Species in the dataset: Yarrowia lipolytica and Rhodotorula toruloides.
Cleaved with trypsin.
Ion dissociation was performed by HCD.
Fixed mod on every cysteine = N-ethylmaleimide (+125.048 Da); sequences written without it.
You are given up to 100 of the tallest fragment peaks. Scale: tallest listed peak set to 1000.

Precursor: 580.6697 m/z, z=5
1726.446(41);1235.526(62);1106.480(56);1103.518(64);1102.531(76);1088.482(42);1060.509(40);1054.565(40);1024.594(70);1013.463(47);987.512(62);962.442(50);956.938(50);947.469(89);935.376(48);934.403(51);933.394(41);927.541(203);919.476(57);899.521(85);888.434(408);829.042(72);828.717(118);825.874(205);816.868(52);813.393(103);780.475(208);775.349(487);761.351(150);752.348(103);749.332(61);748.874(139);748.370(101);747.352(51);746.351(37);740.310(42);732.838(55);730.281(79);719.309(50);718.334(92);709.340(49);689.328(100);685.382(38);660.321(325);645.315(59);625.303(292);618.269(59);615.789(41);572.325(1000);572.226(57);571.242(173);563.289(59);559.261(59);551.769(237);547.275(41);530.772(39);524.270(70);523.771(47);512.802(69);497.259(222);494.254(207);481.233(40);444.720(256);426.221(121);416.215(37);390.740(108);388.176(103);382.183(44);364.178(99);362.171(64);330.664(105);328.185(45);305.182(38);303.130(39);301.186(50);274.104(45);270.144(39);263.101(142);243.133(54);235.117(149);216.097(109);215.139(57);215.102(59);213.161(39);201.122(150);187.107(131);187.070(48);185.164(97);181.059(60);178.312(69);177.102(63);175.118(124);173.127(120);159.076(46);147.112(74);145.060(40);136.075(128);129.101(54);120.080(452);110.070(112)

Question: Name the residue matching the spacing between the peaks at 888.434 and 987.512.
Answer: That is a gap of 99.078, so it matches valine (V) (residue mass 99.068).

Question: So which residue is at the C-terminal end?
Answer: Arginine (R).

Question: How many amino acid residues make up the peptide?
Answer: Number of residues: 26.

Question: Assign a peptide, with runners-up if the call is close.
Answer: LSSQPSSHHVTSESGEFDVLDYANHR - 99%

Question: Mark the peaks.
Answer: {"110.07": "imm H", "120.08": "imm F", "136.08": "imm Y", "145.06": "internal SG", "159.08": "internal GE-CO", "173.13": "a2", "175.12": "y1", "185.16": "internal VL-CO", "187.07": "internal GE", "187.11": "internal DV-CO", "201.12": "b2", "213.16": "internal VL", "215.10": "internal DV", "216.10": "internal SQ", "263.10": "internal FD", "270.14": "b3-H2O", "274.10": "internal ESG", "303.13": "internal SSQ", "328.19": "internal DVL", "330.66": "y5++", "362.17": "internal FDV", "388.18": "y6++", "416.22": "b4", "426.22": "y3", "444.72": "y7++", "481.23": "b9++", "494.25": "y8++", "497.26": "y4", "551.77": "y9++", "615.79": "b12-H2O++", "625.30": "y10++", "645.32": "internal PSSHHV", "660.32": "y5", "689.33": "b13++", "718.33": "y12++", "732.84": "b14++", "747.35": "b21+++", "752.35": "b15-H2O++", "761.35": "b15++", "775.35": "y6", "816.87": "b16-H2O++", "825.87": "b16++", "828.72": "y22+++", "888.43": "y7", "987.51": "y8", "1060.51": "b10", "1102.53": "y9"}

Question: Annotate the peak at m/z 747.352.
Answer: It is b21+++ at m/z 747.352: the first 21 residues (LSSQPSSHHVTSESGEFDVLD), charge 3+.